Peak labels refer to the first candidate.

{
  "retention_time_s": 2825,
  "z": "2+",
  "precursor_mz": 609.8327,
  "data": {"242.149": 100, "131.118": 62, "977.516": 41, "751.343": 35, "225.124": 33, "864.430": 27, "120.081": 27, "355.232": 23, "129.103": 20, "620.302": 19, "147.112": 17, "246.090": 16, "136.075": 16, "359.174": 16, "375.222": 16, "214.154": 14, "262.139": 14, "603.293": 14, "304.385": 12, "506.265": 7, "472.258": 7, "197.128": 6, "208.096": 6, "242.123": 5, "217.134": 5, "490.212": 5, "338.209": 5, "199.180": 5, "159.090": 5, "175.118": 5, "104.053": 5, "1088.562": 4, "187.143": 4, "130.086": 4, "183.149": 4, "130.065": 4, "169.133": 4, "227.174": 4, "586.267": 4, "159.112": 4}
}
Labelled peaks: 147.112 -> y1; 262.139 -> y2; 375.222 -> y3; 506.265 -> y4; 620.302 -> y5; 751.343 -> y6; 864.430 -> y7; 977.516 -> y8; 242.149 -> b2; 355.232 -> b3; 129.103 -> y1-H2O; 130.086 -> y1-NH3; 225.124 -> b2-NH3; 338.209 -> b3-NH3; 214.154 -> a2; 199.180 -> internal-LI-CO; 227.174 -> internal-LI; 246.090 -> internal-MN; 359.174 -> internal-IMN; 472.258 -> internal-LIMN; 490.212 -> internal-IMNM; 104.053 -> imm(M)
Assignment: IQLIMNMLDK (99%)
Mods: none | Calculated mass: 1217.6512 Da | Precursor error: -0.3 ppm | Explained intensity: 69% | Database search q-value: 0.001

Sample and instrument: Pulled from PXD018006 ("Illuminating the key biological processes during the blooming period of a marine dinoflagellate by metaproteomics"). The sample under study is from Prorocentrum donghaiense. Sample conditions: material: cells (field phytoplankton); setting: coastal sea, dinoflagellate bloom area; extract: tryptic peptides, high-pH reversed-phase fraction. The protease used was trypsin. Mass spectrometer Q Exactive HF, fragmentation HCD.